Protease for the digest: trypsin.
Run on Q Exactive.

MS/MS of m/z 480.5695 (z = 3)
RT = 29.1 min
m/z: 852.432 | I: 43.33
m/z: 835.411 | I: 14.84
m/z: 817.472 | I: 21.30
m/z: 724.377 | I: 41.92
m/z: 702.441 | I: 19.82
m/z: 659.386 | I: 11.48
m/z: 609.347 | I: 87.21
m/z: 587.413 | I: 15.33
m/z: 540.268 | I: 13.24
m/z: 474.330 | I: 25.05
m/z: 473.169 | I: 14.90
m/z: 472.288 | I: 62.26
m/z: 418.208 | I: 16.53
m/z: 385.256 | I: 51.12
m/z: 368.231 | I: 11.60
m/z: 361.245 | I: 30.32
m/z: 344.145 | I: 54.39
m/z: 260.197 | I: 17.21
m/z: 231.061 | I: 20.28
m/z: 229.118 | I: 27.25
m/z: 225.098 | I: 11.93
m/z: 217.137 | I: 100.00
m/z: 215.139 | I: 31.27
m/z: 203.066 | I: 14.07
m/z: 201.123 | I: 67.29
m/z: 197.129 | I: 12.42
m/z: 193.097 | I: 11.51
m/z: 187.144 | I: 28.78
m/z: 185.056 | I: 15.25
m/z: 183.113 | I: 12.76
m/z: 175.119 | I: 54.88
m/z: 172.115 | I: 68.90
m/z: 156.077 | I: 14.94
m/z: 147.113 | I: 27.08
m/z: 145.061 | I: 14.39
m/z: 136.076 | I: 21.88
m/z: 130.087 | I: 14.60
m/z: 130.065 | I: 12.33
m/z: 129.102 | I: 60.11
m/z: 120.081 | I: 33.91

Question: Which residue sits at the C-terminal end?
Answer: R = arginine.

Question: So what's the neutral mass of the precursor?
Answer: 1438.687 Da, i.e. (m/z − 1.00728) × 3.

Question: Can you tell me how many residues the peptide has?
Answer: Residue count: 12.

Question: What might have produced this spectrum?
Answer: MLDDIQDHSPLR
Conf.: 99%
Alternative assignments: nothing close

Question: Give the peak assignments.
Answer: y1+ = 175.12, a2+ = 217.14, int(LDD) = 344.15, y3-NH3+ = 368.23, y3+ = 385.26, y7-NH3++ = 418.21, y4+ = 472.29, y5+ = 609.35, y6+ = 724.38, y7-NH3+ = 835.41, y7+ = 852.43

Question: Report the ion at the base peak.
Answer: The peak at m/z 217.137 is a2+: the first 2 residues (ML), charge 1+, minus CO.

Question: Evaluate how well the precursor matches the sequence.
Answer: Theoretical m/z 480.5698; mass error -0.5 ppm.

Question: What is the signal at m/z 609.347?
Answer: m/z 609.347 represents y5+, namely the last 5 residues (HSPLR), charge 1+.

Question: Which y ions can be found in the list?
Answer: y1, y3, y4, y5, y6 and y7.